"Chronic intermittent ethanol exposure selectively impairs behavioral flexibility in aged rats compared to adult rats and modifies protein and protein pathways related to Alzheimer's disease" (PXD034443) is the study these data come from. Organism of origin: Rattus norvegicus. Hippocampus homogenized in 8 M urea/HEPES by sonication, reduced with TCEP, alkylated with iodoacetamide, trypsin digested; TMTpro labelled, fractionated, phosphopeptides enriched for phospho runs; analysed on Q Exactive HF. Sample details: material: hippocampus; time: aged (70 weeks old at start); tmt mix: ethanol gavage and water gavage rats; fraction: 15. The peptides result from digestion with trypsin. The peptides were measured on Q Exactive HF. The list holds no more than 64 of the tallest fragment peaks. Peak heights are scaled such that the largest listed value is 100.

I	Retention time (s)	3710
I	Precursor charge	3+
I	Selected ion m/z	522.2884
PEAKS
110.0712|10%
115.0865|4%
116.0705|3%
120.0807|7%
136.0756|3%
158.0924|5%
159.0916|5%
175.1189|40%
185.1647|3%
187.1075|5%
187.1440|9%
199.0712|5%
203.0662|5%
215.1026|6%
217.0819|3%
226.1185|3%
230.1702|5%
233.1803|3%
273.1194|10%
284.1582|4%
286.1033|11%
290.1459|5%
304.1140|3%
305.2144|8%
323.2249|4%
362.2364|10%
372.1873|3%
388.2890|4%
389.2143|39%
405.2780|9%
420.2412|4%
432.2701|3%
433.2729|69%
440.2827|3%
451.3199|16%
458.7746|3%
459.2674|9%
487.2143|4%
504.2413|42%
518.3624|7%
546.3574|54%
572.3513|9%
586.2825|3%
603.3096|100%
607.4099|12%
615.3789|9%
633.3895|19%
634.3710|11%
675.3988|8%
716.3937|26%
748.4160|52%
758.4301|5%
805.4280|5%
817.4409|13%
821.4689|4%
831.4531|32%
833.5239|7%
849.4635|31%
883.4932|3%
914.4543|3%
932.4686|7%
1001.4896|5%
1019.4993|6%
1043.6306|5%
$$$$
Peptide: [TMTpro]-GAISDTIVDVDR, probability 99%
Mass error: +0.3 ppm
Matched intensity: 79%
Bonds covered: 11 of 11
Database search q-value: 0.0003
Order not fixed by the main ion series: none
Peak assignments: 158.09 y1-NH3, 175.12 y1, 187.11 int VD-CO, 199.07 int DT-H2O, 203.07 int SD, 215.10 int VD, 217.08 int DT, 273.12 y2-NH3, 286.10 int SDT-H2O, 290.15 y2, 304.11 int SDT, 305.21 whole tag, 362.24 b1, 372.19 y3-NH3, 389.21 y3, 405.28 a2, 433.27 b2, 487.21 y4-NH3, 504.24 y4, 518.36 a3, 546.36 b3, 586.28 y5-NH3, 603.31 y5, 615.38 b4-H2O, 633.39 b4, 716.39 y6, 748.42 b5, 817.44 y7, 821.47 a6, 831.45 b6-H2O, 849.46 b6, 914.45 y8-H2O, 932.47 y8, 1001.49 y9-H2O, 1019.50 y9